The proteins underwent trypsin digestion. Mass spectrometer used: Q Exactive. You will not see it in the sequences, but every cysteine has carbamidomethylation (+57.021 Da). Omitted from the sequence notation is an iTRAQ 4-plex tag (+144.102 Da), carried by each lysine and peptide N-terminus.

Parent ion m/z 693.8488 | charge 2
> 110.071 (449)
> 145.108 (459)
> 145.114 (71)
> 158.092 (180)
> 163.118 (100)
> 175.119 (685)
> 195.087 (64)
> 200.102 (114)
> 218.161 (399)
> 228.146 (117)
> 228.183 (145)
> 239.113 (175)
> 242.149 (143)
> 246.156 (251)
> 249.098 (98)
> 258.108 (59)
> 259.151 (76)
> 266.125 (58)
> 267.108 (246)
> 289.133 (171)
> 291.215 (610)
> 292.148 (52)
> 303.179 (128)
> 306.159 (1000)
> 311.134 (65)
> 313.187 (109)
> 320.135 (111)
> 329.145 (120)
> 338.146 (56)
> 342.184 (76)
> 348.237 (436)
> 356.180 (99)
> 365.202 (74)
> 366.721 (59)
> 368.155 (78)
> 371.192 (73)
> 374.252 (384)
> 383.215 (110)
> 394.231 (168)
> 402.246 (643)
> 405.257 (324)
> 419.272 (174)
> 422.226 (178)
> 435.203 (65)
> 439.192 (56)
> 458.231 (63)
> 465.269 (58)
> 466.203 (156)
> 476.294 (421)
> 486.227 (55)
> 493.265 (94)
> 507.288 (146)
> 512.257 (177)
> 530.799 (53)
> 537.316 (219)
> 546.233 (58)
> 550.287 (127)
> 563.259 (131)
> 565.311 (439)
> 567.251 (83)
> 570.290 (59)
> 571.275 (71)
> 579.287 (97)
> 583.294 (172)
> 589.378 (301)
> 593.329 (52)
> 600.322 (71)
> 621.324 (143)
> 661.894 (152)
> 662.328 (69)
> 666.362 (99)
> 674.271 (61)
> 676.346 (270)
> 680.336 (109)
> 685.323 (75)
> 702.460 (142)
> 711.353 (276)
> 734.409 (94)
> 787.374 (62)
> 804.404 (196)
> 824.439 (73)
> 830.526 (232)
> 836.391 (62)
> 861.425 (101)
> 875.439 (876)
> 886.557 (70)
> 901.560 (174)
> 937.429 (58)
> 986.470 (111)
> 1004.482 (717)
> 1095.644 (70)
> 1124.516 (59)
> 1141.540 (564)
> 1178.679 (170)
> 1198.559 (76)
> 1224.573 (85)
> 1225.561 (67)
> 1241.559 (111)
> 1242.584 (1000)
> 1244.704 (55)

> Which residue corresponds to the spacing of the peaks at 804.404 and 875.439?
The spacing comes out at 71.035. That corresponds to alanine (A), residue mass 71.037.

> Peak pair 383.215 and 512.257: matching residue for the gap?
A difference of 129.042 is observed; it matches glutamate (E), residue mass 129.043.

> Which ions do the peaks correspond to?
175.12 y1 +R | 306.16 y2 +M | 435.20 y3 +E | 563.26 y4 +Q | 676.35 y5 +I | 804.40 y6 +Q | 875.44 y7 +A | 1004.48 y8 +E | 1141.54 y9 +H | 571.28 y9++ | 246.16 b1 +T | 383.22 b2 +H | 512.26 b3 +E | 583.29 b4 +A | 711.35 b5 +Q | 356.18 b5++ | 824.44 b6 +I | 158.09 y1-NH3 | 289.13 y2-NH3 | 546.23 y4-NH3 | 787.37 y6-NH3 | 986.47 y8-H2O | 1124.52 y9-NH3 | 365.20 b2-H2O | 218.16 a1 | 311.13 int. EAQ-H2O | 313.19 int. AQI | 320.14 int. HEA-H2O | 329.15 int. EAQ | 338.15 int. HEA | 371.19 int. IQE | 466.20 int. HEAQ | 110.07 Imm-H | 145.11 whole tag

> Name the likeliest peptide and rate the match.
1) THEAQIQEMR (almost certain)

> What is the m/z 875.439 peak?
At m/z 875.439 the ion is y7, which denotes the last 7 residues (AQIQEMR), charge 1+.

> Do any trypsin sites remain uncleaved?
Zero.

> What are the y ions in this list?
y1, y2, y3, y4, y5, y6, y7, y8 and y9.